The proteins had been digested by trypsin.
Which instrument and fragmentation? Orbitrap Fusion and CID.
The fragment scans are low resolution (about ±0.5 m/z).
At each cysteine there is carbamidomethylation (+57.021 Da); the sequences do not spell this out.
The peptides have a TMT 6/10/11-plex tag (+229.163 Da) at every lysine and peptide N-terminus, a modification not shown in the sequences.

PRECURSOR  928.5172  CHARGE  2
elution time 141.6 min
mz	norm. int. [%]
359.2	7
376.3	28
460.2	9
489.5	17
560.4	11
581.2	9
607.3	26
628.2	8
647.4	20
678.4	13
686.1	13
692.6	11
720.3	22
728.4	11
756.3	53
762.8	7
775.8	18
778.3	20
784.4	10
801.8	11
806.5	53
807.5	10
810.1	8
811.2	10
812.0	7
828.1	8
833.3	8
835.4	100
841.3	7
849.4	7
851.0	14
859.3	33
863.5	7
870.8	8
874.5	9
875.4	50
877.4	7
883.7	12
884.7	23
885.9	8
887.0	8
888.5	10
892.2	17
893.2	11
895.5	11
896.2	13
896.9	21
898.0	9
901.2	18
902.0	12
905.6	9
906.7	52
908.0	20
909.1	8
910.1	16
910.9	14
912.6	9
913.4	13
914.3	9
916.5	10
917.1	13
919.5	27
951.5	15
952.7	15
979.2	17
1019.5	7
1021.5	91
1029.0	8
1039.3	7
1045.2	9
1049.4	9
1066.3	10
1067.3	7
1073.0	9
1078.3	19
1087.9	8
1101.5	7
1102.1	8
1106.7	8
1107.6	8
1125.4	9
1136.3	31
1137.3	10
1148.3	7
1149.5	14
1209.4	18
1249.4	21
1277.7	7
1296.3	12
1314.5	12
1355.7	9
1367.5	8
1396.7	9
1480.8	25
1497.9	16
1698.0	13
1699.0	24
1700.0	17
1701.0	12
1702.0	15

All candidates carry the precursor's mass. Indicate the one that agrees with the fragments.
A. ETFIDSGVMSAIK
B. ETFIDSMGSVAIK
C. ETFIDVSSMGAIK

Candidate A.

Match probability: 0.99
Peaks accounted for: [(376.3, "y1"), (460.2, "b2"), (489.5, "y2"), (560.4, "y3"), (607.3, "b3"), (647.4, "y4"), (720.3, "b4"), (778.3, "y5"), (835.4, "b5"), (877.4, "y6"), (916.5, "y7-H2O"), (919.5, "p-H2O^2"), (979.2, "b7"), (1021.5, "y8"), (1078.3, "b8"), (1136.3, "y9"), (1137.3, "y9 M+1"), (1209.4, "b9"), (1296.3, "b10"), (1367.5, "b11"), (1396.7, "y11"), (1480.8, "b12 or y12-NH3"), (1497.9, "y12")]